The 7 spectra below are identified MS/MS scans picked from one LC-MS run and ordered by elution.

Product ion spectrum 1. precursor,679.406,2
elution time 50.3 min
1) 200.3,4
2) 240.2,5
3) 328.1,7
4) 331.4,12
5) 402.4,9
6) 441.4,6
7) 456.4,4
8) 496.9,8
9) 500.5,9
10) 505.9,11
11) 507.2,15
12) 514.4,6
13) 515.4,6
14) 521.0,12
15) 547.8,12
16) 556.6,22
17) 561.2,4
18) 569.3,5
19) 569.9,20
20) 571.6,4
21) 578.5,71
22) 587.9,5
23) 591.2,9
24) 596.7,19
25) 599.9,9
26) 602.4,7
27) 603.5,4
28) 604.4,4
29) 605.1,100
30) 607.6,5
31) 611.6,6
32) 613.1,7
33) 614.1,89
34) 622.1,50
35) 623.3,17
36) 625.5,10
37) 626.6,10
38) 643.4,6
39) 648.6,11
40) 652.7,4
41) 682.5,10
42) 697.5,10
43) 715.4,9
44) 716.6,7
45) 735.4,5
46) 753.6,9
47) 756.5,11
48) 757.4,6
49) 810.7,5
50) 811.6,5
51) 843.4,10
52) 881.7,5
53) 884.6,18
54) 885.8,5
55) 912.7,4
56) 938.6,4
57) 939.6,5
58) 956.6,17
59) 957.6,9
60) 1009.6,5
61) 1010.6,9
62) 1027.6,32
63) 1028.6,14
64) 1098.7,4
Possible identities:
1. DTEKKIQIAKAL (0.99)
Ions assigned:
1) 200.3,4 = ?
2) 240.2,5 = ?
3) 328.1,7 = b3-H2O
4) 331.4,12 = y3
5) 402.4,9 = y4
6) 441.4,6 = ?
7) 456.4,4 = ?
8) 496.9,8 = ?
9) 500.5,9 = ?
10) 505.9,11 = ?
11) 507.2,15 = y9^2
12) 514.4,6 = ?
13) 515.4,6 = y5
14) 521.0,12 = ?
15) 547.8,12 = ?
16) 556.6,22 = ?
17) 561.2,4 = ?
18) 569.3,5 = ?
19) 569.9,20 = ?
20) 571.6,4 = y10^2
21) 578.5,71 = b10^2
22) 587.9,5 = ?
23) 591.2,9 = ?
24) 596.7,19 = ?
25) 599.9,9 = ?
26) 602.4,7 = b5
27) 603.5,4 = ?
28) 604.4,4 = ?
29) 605.1,100 = ?
30) 607.6,5 = ?
31) 611.6,6 = ?
32) 613.1,7 = ?
33) 614.1,89 = b11^2
34) 622.1,50 = y11^2
35) 623.3,17 = ?
36) 625.5,10 = ?
37) 626.6,10 = ?
38) 643.4,6 = y6
39) 648.6,11 = ?
40) 652.7,4 = ?
41) 682.5,10 = ?
42) 697.5,10 = b6-H2O
43) 715.4,9 = b6
44) 716.6,7 = ?
45) 735.4,5 = ?
46) 753.6,9 = ?
47) 756.5,11 = y7
48) 757.4,6 = y7+i
49) 810.7,5 = ?
50) 811.6,5 = ?
51) 843.4,10 = b7
52) 881.7,5 = ?
53) 884.6,18 = y8
54) 885.8,5 = y8+i
55) 912.7,4 = ?
56) 938.6,4 = b8-H2O
57) 939.6,5 = b8-NH3
58) 956.6,17 = b8
59) 957.6,9 = b8+i
60) 1009.6,5 = b9-H2O
61) 1010.6,9 = b9-NH3
62) 1027.6,32 = b9
63) 1028.6,14 = b9+i
64) 1098.7,4 = ?

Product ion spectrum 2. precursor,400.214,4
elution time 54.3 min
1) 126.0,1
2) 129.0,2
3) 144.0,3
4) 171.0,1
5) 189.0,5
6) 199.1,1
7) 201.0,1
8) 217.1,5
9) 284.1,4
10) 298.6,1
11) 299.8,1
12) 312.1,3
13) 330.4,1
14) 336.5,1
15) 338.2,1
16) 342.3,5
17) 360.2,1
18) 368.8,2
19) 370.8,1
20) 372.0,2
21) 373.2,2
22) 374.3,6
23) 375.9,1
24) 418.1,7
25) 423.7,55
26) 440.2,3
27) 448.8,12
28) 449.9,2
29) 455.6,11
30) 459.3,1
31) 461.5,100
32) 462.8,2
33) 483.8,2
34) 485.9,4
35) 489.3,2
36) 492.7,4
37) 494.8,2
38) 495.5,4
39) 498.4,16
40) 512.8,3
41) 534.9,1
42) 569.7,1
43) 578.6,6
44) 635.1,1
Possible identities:
1. DTIIMKGAGDHVKVN (0.99)
Ions assigned:
1) 126.0,1 = ?
2) 129.0,2 = ?
3) 144.0,3 = ?
4) 171.0,1 = ?
5) 189.0,5 = a2
6) 199.1,1 = ?
7) 201.0,1 = ?
8) 217.1,5 = b2
9) 284.1,4 = ?
10) 298.6,1 = ?
11) 299.8,1 = ?
12) 312.1,3 = b3-H2O
13) 330.4,1 = ?
14) 336.5,1 = ?
15) 338.2,1 = ?
16) 342.3,5 = ?
17) 360.2,1 = ?
18) 368.8,2 = ?
19) 370.8,1 = ?
20) 372.0,2 = ?
21) 373.2,2 = ?
22) 374.3,6 = ?
23) 375.9,1 = ?
24) 418.1,7 = ?
25) 423.7,55 = y12^3
26) 440.2,3 = ?
27) 448.8,12 = y9^2
28) 449.9,2 = ?
29) 455.6,11 = y13-H2O^3 or y13-NH3^3
30) 459.3,1 = ?
31) 461.5,100 = y13^3
32) 462.8,2 = ?
33) 483.8,2 = ?
34) 485.9,4 = ?
35) 489.3,2 = ?
36) 492.7,4 = ?
37) 494.8,2 = ?
38) 495.5,4 = ?
39) 498.4,16 = ?
40) 512.8,3 = y10^2
41) 534.9,1 = ?
42) 569.7,1 = ?
43) 578.6,6 = ?
44) 635.1,1 = ?

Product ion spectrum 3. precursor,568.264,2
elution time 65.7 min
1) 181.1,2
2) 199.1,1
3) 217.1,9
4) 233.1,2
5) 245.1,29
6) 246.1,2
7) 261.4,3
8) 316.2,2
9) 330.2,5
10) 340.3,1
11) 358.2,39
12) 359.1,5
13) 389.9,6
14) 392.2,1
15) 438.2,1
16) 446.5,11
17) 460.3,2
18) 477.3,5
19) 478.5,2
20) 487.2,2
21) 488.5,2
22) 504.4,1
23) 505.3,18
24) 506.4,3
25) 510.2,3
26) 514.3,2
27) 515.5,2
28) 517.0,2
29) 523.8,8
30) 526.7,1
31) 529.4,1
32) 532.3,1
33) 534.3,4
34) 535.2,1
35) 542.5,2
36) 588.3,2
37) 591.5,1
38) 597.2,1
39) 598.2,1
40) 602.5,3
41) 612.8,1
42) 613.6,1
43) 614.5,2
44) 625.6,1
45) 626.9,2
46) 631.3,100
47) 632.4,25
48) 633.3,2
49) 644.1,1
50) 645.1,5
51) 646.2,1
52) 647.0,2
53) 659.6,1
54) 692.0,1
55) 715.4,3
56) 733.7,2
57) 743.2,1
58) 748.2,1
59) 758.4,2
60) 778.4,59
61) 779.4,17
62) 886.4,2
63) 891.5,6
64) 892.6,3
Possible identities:
1. DEIFPRQC[Carbamidomethyl]A (0.99)
Ions assigned:
1) 181.1,2 = ?
2) 199.1,1 = ?
3) 217.1,9 = a2
4) 233.1,2 = ?
5) 245.1,29 = b2
6) 246.1,2 = ?
7) 261.4,3 = ?
8) 316.2,2 = ?
9) 330.2,5 = a3
10) 340.3,1 = ?
11) 358.2,39 = b3
12) 359.1,5 = b3+i
13) 389.9,6 = y6^2
14) 392.2,1 = ?
15) 438.2,1 = ?
16) 446.5,11 = y7^2
17) 460.3,2 = ?
18) 477.3,5 = a4
19) 478.5,2 = ?
20) 487.2,2 = ?
21) 488.5,2 = ?
22) 504.4,1 = ?
23) 505.3,18 = b4
24) 506.4,3 = b4+i
25) 510.2,3 = ?
26) 514.3,2 = ?
27) 515.5,2 = ?
28) 517.0,2 = ?
29) 523.8,8 = b8^2
30) 526.7,1 = ?
31) 529.4,1 = ?
32) 532.3,1 = ?
33) 534.3,4 = y4
34) 535.2,1 = y4+i
35) 542.5,2 = ?
36) 588.3,2 = ?
37) 591.5,1 = ?
38) 597.2,1 = ?
39) 598.2,1 = ?
40) 602.5,3 = ?
41) 612.8,1 = ?
42) 613.6,1 = ?
43) 614.5,2 = ?
44) 625.6,1 = ?
45) 626.9,2 = ?
46) 631.3,100 = y5
47) 632.4,25 = y5+i
48) 633.3,2 = ?
49) 644.1,1 = ?
50) 645.1,5 = ?
51) 646.2,1 = ?
52) 647.0,2 = ?
53) 659.6,1 = ?
54) 692.0,1 = ?
55) 715.4,3 = ?
56) 733.7,2 = ?
57) 743.2,1 = ?
58) 748.2,1 = ?
59) 758.4,2 = b6
60) 778.4,59 = y6
61) 779.4,17 = y6+i
62) 886.4,2 = ?
63) 891.5,6 = y7
64) 892.6,3 = y7+i

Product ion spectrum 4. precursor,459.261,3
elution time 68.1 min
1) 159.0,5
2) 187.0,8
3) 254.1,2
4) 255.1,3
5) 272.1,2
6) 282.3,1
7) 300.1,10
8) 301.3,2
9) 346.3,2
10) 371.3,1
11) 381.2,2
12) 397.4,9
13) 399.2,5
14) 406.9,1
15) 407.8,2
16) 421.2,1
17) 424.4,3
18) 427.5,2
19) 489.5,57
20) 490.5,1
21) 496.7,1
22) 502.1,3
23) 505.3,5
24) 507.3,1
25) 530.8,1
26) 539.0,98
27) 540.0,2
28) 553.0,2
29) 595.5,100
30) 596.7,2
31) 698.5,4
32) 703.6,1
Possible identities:
1. DALVYNNLVRAK (0.90)
Ions assigned:
1) 159.0,5 = a2
2) 187.0,8 = b2
3) 254.1,2 = ?
4) 255.1,3 = ?
5) 272.1,2 = ?
6) 282.3,1 = ?
7) 300.1,10 = b3
8) 301.3,2 = ?
9) 346.3,2 = ?
10) 371.3,1 = ?
11) 381.2,2 = ?
12) 397.4,9 = y10^3
13) 399.2,5 = b4
14) 406.9,1 = ?
15) 407.8,2 = y7^2
16) 421.2,1 = ?
17) 424.4,3 = ?
18) 427.5,2 = ?
19) 489.5,57 = y8^2
20) 490.5,1 = ?
21) 496.7,1 = ?
22) 502.1,3 = b9^2
23) 505.3,5 = ?
24) 507.3,1 = ?
25) 530.8,1 = ?
26) 539.0,98 = y9^2
27) 540.0,2 = ?
28) 553.0,2 = ?
29) 595.5,100 = y10^2
30) 596.7,2 = ?
31) 698.5,4 = ?
32) 703.6,1 = ?

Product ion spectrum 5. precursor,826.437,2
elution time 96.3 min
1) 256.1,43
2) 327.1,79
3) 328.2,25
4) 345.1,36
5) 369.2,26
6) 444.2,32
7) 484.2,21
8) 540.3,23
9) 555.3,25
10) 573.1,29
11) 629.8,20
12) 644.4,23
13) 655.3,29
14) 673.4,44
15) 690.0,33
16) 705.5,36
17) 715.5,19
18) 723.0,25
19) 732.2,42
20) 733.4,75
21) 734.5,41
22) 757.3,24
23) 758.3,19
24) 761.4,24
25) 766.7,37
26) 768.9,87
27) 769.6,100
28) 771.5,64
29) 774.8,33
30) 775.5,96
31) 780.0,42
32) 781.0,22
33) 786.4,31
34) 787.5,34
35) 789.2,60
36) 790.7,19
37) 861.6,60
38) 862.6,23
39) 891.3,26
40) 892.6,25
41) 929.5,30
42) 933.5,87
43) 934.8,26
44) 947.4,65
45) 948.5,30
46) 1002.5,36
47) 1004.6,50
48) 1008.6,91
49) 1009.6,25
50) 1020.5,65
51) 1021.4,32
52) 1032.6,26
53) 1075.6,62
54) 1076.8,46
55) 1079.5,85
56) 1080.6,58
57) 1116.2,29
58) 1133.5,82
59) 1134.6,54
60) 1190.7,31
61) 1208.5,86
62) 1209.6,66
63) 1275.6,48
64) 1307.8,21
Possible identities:
1. DASAVEAFRKSLTSLG (0.99)
Ions assigned:
1) 256.1,43 = b3-H2O
2) 327.1,79 = b4-H2O
3) 328.2,25 = ?
4) 345.1,36 = b4
5) 369.2,26 = ?
6) 444.2,32 = b5
7) 484.2,21 = ?
8) 540.3,23 = y10^2
9) 555.3,25 = b6-H2O
10) 573.1,29 = b6
11) 629.8,20 = ?
12) 644.4,23 = b7
13) 655.3,29 = ?
14) 673.4,44 = ?
15) 690.0,33 = y13^2
16) 705.5,36 = y7
17) 715.5,19 = ?
18) 723.0,25 = ?
19) 732.2,42 = ?
20) 733.4,75 = y14^2
21) 734.5,41 = ?
22) 757.3,24 = ?
23) 758.3,19 = ?
24) 761.4,24 = ?
25) 766.7,37 = ?
26) 768.9,87 = y15^2
27) 769.6,100 = ?
28) 771.5,64 = ?
29) 774.8,33 = ?
30) 775.5,96 = ?
31) 780.0,42 = ?
32) 781.0,22 = ?
33) 786.4,31 = ?
34) 787.5,34 = ?
35) 789.2,60 = ?
36) 790.7,19 = ?
37) 861.6,60 = y8
38) 862.6,23 = y8+i
39) 891.3,26 = ?
40) 892.6,25 = ?
41) 929.5,30 = b9-H2O
42) 933.5,87 = ?
43) 934.8,26 = ?
44) 947.4,65 = b9
45) 948.5,30 = b9+i
46) 1002.5,36 = ?
47) 1004.6,50 = ?
48) 1008.6,91 = y9
49) 1009.6,25 = y9+i
50) 1020.5,65 = ?
51) 1021.4,32 = ?
52) 1032.6,26 = ?
53) 1075.6,62 = b10
54) 1076.8,46 = ?
55) 1079.5,85 = y10
56) 1080.6,58 = y10+i
57) 1116.2,29 = ?
58) 1133.5,82 = ?
59) 1134.6,54 = ?
60) 1190.7,31 = ?
61) 1208.5,86 = y11
62) 1209.6,66 = y11+i
63) 1275.6,48 = b12
64) 1307.8,21 = y12

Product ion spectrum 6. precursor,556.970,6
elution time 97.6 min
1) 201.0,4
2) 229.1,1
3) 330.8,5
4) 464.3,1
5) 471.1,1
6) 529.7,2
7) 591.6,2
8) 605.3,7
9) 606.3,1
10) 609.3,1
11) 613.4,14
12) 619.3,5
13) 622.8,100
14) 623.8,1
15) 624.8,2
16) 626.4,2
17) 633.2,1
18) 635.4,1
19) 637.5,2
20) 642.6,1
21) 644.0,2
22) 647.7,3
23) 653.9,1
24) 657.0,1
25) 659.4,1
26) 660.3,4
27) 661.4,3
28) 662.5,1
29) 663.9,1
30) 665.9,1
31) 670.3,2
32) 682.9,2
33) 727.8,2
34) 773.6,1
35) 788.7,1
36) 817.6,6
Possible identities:
1. DLSNQLERILSRKFPEGWEKHLPVYKPG (0.90)
Ions assigned:
1) 201.0,4 = a2
2) 229.1,1 = ?
3) 330.8,5 = y6^2
4) 464.3,1 = ?
5) 471.1,1 = ?
6) 529.7,2 = ?
7) 591.6,2 = ?
8) 605.3,7 = ?
9) 606.3,1 = ?
10) 609.3,1 = ?
11) 613.4,14 = ?
12) 619.3,5 = ?
13) 622.8,100 = ?
14) 623.8,1 = ?
15) 624.8,2 = ?
16) 626.4,2 = ?
17) 633.2,1 = ?
18) 635.4,1 = ?
19) 637.5,2 = ?
20) 642.6,1 = ?
21) 644.0,2 = ?
22) 647.7,3 = ?
23) 653.9,1 = ?
24) 657.0,1 = ?
25) 659.4,1 = ?
26) 660.3,4 = y6
27) 661.4,3 = ?
28) 662.5,1 = ?
29) 663.9,1 = ?
30) 665.9,1 = ?
31) 670.3,2 = ?
32) 682.9,2 = ?
33) 727.8,2 = ?
34) 773.6,1 = ?
35) 788.7,1 = ?
36) 817.6,6 = ?

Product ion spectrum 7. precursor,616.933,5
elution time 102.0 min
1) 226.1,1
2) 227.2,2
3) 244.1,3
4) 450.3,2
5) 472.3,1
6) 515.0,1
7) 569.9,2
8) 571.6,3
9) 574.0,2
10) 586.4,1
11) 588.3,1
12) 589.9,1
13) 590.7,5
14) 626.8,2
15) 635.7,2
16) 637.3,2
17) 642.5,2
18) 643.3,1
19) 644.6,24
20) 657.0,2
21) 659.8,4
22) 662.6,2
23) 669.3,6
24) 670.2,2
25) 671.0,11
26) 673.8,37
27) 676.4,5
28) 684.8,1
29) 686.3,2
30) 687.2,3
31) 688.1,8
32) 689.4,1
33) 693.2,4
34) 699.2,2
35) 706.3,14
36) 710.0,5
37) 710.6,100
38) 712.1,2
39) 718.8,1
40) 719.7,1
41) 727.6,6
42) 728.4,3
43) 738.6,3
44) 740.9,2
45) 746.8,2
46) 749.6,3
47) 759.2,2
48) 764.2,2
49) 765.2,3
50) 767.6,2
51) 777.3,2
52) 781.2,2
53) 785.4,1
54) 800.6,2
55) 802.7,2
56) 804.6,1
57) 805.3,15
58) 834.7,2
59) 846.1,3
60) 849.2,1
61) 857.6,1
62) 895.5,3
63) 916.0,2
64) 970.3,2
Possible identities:
1. DQFGVELGKKLAKNVLAQLETKGDVENH (0.90)
Ions assigned:
1) 226.1,1 = ?
2) 227.2,2 = ?
3) 244.1,3 = b2
4) 450.3,2 = y8^2
5) 472.3,1 = ?
6) 515.0,1 = ?
7) 569.9,2 = ?
8) 571.6,3 = ?
9) 574.0,2 = ?
10) 586.4,1 = ?
11) 588.3,1 = ?
12) 589.9,1 = ?
13) 590.7,5 = ?
14) 626.8,2 = ?
15) 635.7,2 = ?
16) 637.3,2 = ?
17) 642.5,2 = ?
18) 643.3,1 = ?
19) 644.6,24 = ?
20) 657.0,2 = ?
21) 659.8,4 = ?
22) 662.6,2 = ?
23) 669.3,6 = ?
24) 670.2,2 = ?
25) 671.0,11 = y12^2
26) 673.8,37 = ?
27) 676.4,5 = b6
28) 684.8,1 = ?
29) 686.3,2 = ?
30) 687.2,3 = ?
31) 688.1,8 = ?
32) 689.4,1 = ?
33) 693.2,4 = ?
34) 699.2,2 = ?
35) 706.3,14 = ?
36) 710.0,5 = ?
37) 710.6,100 = ?
38) 712.1,2 = ?
39) 718.8,1 = ?
40) 719.7,1 = ?
41) 727.6,6 = y13^2
42) 728.4,3 = ?
43) 738.6,3 = ?
44) 740.9,2 = ?
45) 746.8,2 = ?
46) 749.6,3 = ?
47) 759.2,2 = ?
48) 764.2,2 = ?
49) 765.2,3 = ?
50) 767.6,2 = ?
51) 777.3,2 = ?
52) 781.2,2 = ?
53) 785.4,1 = ?
54) 800.6,2 = ?
55) 802.7,2 = ?
56) 804.6,1 = ?
57) 805.3,15 = ?
58) 834.7,2 = ?
59) 846.1,3 = ?
60) 849.2,1 = ?
61) 857.6,1 = ?
62) 895.5,3 = ?
63) 916.0,2 = ?
64) 970.3,2 = ?

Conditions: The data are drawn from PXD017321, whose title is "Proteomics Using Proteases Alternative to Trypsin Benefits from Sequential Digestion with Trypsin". Sample: Schizosaccharomyces pombe OY26. Conditions of this sample: strain: oy26; material: whole cell lysate; extract: in-gel digest with AspN. The peptides come from proteins digested with Asp-N. Fragmentation was carried out by CID, with LTQ Orbitrap Elite as the instrument. Low-resolution MS/MS; allow 0.5 m/z on fragment masses.